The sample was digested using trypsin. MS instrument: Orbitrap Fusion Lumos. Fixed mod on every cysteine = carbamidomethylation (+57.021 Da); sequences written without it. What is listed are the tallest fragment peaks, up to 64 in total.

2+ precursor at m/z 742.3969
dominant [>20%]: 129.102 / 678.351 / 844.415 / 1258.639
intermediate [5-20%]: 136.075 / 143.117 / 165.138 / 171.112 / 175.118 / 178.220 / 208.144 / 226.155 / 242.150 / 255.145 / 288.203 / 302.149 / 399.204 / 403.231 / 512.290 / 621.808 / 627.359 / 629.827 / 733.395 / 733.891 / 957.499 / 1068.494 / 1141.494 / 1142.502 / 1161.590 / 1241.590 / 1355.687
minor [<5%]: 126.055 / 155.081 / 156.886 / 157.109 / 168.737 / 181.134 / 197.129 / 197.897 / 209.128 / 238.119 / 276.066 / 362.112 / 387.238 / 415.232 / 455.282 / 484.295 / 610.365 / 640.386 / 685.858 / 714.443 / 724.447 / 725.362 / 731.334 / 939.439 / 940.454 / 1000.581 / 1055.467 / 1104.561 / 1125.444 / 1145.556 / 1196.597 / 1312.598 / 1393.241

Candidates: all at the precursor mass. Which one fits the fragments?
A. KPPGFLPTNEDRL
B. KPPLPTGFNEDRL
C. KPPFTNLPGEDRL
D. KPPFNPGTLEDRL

It is A, KPPGFLPTNEDRL.

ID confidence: 0.99
Marked peaks: {"288.203": "y2 +RL", "403.231": "y3 +D", "844.415": "y7", "957.499": "y8 +L", "1104.561": "y9 +F", "1161.590": "y10 +G", "1258.639": "y11 +P", "629.827": "y11(2+)", "1355.687": "y12 +P", "678.351": "y12(2+)", "226.155": "b2 +KP", "640.386": "b6", "1196.597": "b11", "208.144": "b2-H2O", "209.128": "b2-NH3", "733.395": "prec-H2O(2+)", "733.891": "prec-NH3(2+)", "155.081": "internal-PG", "302.149": "internal-PGF", "399.204": "internal-PPGF", "415.232": "internal-PGFL", "512.290": "internal-PPGFL"}